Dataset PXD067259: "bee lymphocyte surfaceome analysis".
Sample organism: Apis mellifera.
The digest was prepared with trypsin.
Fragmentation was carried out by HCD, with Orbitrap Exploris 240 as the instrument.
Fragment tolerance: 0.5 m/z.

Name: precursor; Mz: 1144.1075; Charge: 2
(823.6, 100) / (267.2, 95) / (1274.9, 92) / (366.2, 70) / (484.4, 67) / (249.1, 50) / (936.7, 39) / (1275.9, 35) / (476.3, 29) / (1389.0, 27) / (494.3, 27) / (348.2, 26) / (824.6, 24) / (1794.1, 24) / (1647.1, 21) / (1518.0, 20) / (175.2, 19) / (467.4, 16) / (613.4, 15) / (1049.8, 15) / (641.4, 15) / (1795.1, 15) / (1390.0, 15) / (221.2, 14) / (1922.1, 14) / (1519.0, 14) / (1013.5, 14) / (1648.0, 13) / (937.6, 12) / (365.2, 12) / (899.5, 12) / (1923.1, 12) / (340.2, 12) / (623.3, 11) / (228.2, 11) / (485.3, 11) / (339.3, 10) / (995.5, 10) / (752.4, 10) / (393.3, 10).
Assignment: EHVQFEENPQILPLEPLVR
Assignment confidence: 0.99
Calculated monoisotopic mass: 2286.2008 Da | Error: -0.2 ppm | Matched intensity: 94% | Bond coverage: 13 of 18 | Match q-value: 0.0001 | Protein: Kinectin isoform X1 (LOC409414, A0A7M7L2R2) | Taxon: Apis mellifera | Residues whose order the peaks leave open: E1-H2, P9-Q10, P13-L14, P16-V18
Interpreted peaks: 823.6 y7; 267.2 b2; 1274.9 y11; 366.2 b3; 484.4 y4; 249.1 b2-H2O; 936.7 y8; 1275.9 y11 iso1; 476.3 b4-H2O; 1389.0 y12; 494.3 b4; 348.2 b3-H2O; 824.6 y7 iso1; 1794.1 y15; 1647.1 y14; 1518.0 y13; 175.2 y1; 467.4 y4-NH3; 613.4 y5; 1049.8 y9; 641.4 b5; 1795.1 y15 iso1; 1390.0 y12 iso1; 1922.1 y16; 1519.0 y13 iso1; 1013.5 b8; 1648.0 y14 iso1; 937.6 y8 iso1; 899.5 b7; 1923.1 y16 iso1; 623.3 b5-H2O; 485.3 y4 iso1; 995.5 b8-H2O; 752.4 b6-H2O